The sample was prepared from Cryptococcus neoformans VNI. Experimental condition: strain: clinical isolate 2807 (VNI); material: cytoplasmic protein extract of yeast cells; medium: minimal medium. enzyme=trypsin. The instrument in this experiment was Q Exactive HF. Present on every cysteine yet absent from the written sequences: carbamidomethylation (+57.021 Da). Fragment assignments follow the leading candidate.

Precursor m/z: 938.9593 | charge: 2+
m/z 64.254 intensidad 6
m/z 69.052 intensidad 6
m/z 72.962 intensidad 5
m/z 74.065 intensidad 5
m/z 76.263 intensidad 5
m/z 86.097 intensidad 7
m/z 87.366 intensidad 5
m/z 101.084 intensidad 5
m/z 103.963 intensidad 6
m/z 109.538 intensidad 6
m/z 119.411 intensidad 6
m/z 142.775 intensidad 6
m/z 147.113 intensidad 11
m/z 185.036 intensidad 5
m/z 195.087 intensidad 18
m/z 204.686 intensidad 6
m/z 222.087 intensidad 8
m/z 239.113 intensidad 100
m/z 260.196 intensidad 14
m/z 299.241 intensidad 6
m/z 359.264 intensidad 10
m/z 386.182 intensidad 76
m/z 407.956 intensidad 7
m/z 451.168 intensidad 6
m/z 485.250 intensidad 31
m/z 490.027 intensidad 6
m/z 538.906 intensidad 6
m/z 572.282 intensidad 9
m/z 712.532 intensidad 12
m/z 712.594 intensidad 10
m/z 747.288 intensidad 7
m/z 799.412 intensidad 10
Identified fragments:
| m/z | ion |
|---|---|
| 86.10 | imm(L/I) |
| 147.11 | y(1) |
| 239.11 | b(2) |
| 260.20 | y(2) |
| 359.26 | y(3) |
| 386.18 | b(3) |
| 485.25 | b(4) |
| 572.28 | b(5) |
| 799.41 | b(7) |
Candidate: THFVSNIDGTDMAEVLK (almost certain)
Modifications: none
Calculated monoisotopic mass: 1875.9037 Da
Precursor error: +0.2 ppm
Matched intensity: 63%
Bond coverage: 8 of 16
Protein match: Glucose-6-phosphate isomerase (CNAG_03916, J9VJ43)
Residues: 186-202
Residues whose order the peaks leave open: T1-H2, N6-I7, D8-E14